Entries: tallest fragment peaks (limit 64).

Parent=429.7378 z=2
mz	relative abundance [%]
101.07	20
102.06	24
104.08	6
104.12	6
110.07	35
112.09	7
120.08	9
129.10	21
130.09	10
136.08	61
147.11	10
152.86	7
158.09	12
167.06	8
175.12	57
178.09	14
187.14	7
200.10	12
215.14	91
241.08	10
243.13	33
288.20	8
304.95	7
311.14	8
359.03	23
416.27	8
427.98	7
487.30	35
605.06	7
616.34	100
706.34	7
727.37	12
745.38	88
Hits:
1) IEEAQLR: 0.99
Mods: none
Formula: C36H63N11O13
Theoretical neutral mass: 857.4607 Da
Mass error: +0.4 ppm
Intensity explained: 65%
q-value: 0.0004
Protein's organism: Cupriavidus necator
Neutral mass: 857.461 Da
Residues the ladder does not order: A4-Q5
Fragment ions: immonium Q = 101.07, immonium E = 102.06, immonium R-NH3 = 112.09, y1-NH3 = 158.09, y1 = 175.12, int AQ = 200.10, a2 = 215.14, b2 = 243.13, y2 = 288.20, y4 = 487.30, y5 = 616.34, y6-H2O = 727.37, y6 = 745.38

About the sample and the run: Organism(s): Cupriavidus necator H16. The sample: strain: Re2058/pCB113 (derived from H16); material: promoter pull-down eluate from crude protein extract; medium: mineral salts medium with canola oil and urea; treatment: promoter DNA pull-down. The digest was prepared with trypsin. Source instrument: Q Exactive HF. These are deconvoluted peaks, so an ion of higher charge, the precursor included, can appear at its 1+ m/z.